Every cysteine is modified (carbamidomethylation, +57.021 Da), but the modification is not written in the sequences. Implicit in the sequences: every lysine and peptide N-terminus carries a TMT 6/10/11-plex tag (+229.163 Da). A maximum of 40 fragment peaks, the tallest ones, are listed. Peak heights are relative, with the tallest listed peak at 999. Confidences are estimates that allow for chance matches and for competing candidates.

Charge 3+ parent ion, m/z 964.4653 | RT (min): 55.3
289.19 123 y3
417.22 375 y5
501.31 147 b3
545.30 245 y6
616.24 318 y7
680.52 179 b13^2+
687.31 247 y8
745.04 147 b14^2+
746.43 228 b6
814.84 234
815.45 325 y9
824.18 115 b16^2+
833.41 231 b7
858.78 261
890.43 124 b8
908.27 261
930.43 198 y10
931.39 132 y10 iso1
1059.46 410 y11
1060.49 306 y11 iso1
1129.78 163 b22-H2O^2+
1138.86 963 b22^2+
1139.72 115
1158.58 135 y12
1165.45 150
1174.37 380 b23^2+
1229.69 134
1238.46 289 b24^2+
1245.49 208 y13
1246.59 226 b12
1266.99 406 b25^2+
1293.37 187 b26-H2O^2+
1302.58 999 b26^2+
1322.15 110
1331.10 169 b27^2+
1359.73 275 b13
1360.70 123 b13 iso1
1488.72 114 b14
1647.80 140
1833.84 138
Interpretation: SALSSASGPDSGIESASVEDQAAQGAGGR, probability 99%
Elemental formula: C113[13C]4H192N35[15N]O49
Explained intensity: 85%
Cleavages seen: 19 of 28
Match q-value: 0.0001
Taxon: Homo sapiens
Neutral mass: 2890.374 Da

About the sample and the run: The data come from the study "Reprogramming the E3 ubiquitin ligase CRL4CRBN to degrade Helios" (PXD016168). Sample from Homo sapiens. Conditions of this sample: run type: fraction series; strain: Jurkat; material: cells; health: T-cell acute lymphoblastic leukemia cell line; time: 4 hours; tmt channels: vehicle (DMSO) x3, ALV1 1 µM, ALV2 1 µM; fraction: 6. Cleaved with trypsin. The instrument in this experiment was Orbitrap Fusion Lumos; ions were fragmented by CID. Fragment tolerance: 0.5 m/z.